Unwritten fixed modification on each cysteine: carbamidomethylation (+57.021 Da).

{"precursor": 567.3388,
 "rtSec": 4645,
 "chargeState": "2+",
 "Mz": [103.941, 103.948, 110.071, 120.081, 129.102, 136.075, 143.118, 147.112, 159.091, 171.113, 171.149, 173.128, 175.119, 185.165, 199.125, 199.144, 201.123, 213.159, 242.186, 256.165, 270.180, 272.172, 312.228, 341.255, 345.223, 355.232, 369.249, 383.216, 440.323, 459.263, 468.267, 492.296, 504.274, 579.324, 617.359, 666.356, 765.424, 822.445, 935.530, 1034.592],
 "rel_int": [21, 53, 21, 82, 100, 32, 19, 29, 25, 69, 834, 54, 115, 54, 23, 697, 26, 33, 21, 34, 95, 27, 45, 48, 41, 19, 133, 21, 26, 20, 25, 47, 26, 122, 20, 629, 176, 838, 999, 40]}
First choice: VVLGVSSFAVR
Probability: 99%
Not ruled out: nothing close
Mass error: +2.3 ppm | Matched intensity: 90% | Backbone bonds with an ion: 9 of 10 | Taxon: Marchantia polymorpha
Peak annotations: 175.119: y(1); 345.223: y(3); 492.296: y(4); 579.324: y(5); 666.356: y(6); 765.424: y(7); 383.216: y(7)(2+); 822.445: y(8); 935.530: y(9); 468.267: y(9)(2+); 1034.592: y(10); 199.144: b(2); 312.228: b(3); 369.249: b(4); 459.263: y(9)-H2O(2+); 171.149: a(2); 341.255: a(4); 143.118: int(LG-CO); 171.113: int(LG); 185.165: int(VL-CO); 213.159: int(VL); 270.180: int(VLG); 120.081: Imm-F

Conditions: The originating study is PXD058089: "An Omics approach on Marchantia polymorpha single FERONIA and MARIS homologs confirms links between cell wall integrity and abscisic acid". Species: Marchantia polymorpha. Sample details: run type: fraction series; material: thallus with rhizoids; pooled conditions: Tak-1, Tak-2, Mpfer-1, Mpmri-1; extract: strong cation exchange fractionation; fraction: SCX fraction 8. Cleaved with trypsin. Tandem mass spectra were obtained on Q Exactive Plus by means of HCD fragmentation.